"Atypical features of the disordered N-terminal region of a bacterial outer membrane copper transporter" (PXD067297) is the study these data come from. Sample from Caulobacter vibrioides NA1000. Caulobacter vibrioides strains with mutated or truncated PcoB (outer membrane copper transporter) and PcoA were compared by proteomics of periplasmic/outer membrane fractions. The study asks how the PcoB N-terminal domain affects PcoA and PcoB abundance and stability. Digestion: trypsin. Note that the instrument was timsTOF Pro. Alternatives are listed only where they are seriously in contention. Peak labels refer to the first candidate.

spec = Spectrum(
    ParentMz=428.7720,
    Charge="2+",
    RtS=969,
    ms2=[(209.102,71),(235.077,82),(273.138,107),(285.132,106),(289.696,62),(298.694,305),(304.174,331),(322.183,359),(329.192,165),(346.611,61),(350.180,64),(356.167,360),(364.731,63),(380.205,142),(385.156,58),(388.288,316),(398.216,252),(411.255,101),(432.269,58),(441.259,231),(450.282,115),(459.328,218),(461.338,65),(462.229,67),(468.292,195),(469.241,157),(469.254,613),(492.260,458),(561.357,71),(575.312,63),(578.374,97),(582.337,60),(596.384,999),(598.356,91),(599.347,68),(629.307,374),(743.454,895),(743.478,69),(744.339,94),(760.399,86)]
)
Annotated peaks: 209.102 = int(HA), 285.132 = int(FH), 298.694 = y5++, 322.183 = int(HAL), 356.167 = int(FHA), 380.205 = b3-H2O, 388.288 = y3, 398.216 = b3, 441.259 = a4, 450.282 = int(HALK), 459.328 = y4, 469.254 = b4, 582.337 = b5, 596.384 = y5, 743.454 = y6
Peptide: IFHALKK
Reliability: 99%
Elemental formula: C42H69N11O8
Mass error: -4.2 ppm
Bond coverage: 5 of 6
Observed mass: 855.529 Da
Specificity: one end was not made by the enzyme